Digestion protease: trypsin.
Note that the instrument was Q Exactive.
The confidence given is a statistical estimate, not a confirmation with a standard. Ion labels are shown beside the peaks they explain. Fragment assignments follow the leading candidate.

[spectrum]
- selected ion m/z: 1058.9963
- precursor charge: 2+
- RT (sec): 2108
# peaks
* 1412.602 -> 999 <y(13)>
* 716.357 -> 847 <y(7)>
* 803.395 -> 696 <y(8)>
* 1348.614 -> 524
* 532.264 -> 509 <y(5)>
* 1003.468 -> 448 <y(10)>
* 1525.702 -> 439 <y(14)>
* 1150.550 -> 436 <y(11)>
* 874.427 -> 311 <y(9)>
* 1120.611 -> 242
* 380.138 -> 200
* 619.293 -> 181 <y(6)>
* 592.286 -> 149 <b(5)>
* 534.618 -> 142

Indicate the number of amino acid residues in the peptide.
The peptide is 19 residues long.

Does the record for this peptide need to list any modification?
Yes (oxidation on M8).

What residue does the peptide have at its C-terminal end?
K (lysine).

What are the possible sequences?
VLSEYLDM[Oxidation]FEASPSPNSSK
Estimated confidence: 99%

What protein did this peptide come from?
Presequence protease 1, chloroplastic/mitochondrial (PREP1, Q9LJL3), residues 336 to 354; it is shared, with other genes numbering 3.

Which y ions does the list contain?
y5, y6, y7, y8, y9, y10, y11, y13 and y14.

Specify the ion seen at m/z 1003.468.
mz=1003.468; ion=y(10); description=the last 10 residues (EASPSPNSSK), charge 1+